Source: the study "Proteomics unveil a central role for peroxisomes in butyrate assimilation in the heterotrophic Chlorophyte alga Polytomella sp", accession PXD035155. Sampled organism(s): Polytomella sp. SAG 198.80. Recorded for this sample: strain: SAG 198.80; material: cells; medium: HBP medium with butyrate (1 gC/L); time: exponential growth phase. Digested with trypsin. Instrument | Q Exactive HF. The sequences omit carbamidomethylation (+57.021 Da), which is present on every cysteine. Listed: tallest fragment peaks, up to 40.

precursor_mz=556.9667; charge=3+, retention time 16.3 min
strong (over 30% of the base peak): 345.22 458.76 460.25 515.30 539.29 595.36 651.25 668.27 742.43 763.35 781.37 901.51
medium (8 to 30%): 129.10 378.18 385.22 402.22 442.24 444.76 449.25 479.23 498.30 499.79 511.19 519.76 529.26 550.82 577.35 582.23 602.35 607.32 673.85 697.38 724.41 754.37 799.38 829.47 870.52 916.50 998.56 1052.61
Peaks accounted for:
mz,ion
385.22,y3 +THK
498.30,y4 +I
595.36,y5 +P
742.43,y6 +F
870.52,y7 +K
697.38,y12++
799.38,b7
129.10,y1-H2O
577.35,y5-H2O
724.41,y6-H2O
511.19,b4-NH3
582.23,b5-NH3
668.27,b6-H2O
781.37,b7-H2O
529.26,b9-NH3++
449.25,internal PITH
What it could be:
1. QFHDASIKFPITHK (prob. 90%)
Modified residues: none | Molecular formula: C78H117N21O20 | Theoretical neutral mass: 1667.8784 Da | Share of listed intensity explained: 40% | Bond coverage: 6 of 13 | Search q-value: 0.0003